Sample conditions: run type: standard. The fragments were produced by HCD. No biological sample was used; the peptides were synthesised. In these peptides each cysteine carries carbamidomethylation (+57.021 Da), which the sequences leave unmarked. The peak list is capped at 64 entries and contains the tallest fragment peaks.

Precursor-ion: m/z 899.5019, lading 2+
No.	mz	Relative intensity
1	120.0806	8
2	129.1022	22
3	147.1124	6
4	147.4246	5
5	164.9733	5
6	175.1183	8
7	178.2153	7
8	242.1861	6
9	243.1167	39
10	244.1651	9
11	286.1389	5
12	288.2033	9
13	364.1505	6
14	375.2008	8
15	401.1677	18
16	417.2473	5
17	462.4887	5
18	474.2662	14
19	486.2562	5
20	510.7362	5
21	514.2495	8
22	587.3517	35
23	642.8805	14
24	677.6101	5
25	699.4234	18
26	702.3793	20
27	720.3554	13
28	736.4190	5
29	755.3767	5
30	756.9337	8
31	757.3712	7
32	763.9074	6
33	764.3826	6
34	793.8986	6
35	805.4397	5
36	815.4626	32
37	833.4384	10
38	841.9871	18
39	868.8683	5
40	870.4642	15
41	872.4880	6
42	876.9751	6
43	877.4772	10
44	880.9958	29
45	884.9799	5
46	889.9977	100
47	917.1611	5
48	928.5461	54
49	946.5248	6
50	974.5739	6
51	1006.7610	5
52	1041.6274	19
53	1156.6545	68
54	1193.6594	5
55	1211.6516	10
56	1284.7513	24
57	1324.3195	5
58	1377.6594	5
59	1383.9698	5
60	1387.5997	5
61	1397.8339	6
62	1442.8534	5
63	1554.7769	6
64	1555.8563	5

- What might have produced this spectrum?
  DGLDLKDIIIDLGEIR
Probability correct: 99%
Close rivals: none found

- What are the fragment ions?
  - y10, 1156.6545
- y8, 928.5461
- y5, 587.3517
- y7, 815.4626
- y11, 1284.7513
- y6, 702.3793
- y9, 1041.6274
- b4, 401.1677
- y12²⁺, 699.4234
- y15²⁺, 841.9871
- b8, 870.4642
- y4, 474.2662
- y11²⁺, 642.8805
- b11, 1211.6516
- y2, 288.2033
- y1, 175.1183
- y13²⁺, 756.9337
- b5, 514.2495
- b7, 757.3712
- y12, 1397.8339
- int. LK, 242.1861
- y3, 417.2473
- b3, 286.1389
- a5, 486.2562